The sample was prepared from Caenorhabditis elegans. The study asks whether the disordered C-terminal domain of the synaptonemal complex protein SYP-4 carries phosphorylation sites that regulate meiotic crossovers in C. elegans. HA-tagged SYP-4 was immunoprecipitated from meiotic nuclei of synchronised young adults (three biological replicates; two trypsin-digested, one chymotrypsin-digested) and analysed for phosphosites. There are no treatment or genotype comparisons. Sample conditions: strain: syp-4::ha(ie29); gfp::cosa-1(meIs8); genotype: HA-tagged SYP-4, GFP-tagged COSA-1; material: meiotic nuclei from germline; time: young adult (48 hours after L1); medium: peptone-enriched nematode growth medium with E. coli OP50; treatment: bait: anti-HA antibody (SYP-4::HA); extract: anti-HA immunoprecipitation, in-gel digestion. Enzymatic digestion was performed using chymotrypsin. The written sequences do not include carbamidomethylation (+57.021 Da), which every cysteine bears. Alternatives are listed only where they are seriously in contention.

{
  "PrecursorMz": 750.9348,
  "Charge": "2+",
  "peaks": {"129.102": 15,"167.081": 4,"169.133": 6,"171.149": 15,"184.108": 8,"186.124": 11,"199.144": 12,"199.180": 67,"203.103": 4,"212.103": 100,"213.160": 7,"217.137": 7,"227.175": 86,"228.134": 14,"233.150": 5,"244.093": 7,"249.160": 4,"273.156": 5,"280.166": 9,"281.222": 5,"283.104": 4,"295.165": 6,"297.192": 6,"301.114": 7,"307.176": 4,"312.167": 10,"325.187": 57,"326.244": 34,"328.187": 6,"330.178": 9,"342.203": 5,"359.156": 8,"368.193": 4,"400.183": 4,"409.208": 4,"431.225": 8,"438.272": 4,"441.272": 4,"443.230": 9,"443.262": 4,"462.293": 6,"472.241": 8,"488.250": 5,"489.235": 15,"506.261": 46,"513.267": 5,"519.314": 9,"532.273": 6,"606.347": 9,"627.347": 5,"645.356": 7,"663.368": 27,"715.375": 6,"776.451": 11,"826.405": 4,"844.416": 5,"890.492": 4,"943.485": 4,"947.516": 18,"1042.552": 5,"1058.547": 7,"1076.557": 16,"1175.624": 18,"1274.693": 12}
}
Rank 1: LIVVEGNIGSGKTTL (confidence 99%)
Modifications: none
Mass error: -0.6 ppm
Explained intensity: 52%
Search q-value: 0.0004
Precursor neutral mass: 1499.855 Da
Termini: one end was not made by the enzyme
Annotated peaks:
233.15	y2
462.29	y4
519.31	y5
606.35	y6
663.37	y7
776.45	y8
890.49	y9
947.52	y10
1076.56	y11
1175.62	y12
1274.69	y13
227.18	b2
326.24	b3
645.36	y7-H2O
1058.55	y11-H2O
199.18	a2
171.15	VV-CO internal
186.12	GK internal
199.14	VV internal
203.10	TT internal
213.16	IV internal
228.13	NI internal
273.16	SGK internal
283.10	EGN-H2O internal
301.11	EGN internal
328.19	VVE internal
330.18	GSGK internal
400.18	VEGN internal
441.27	IVVE internal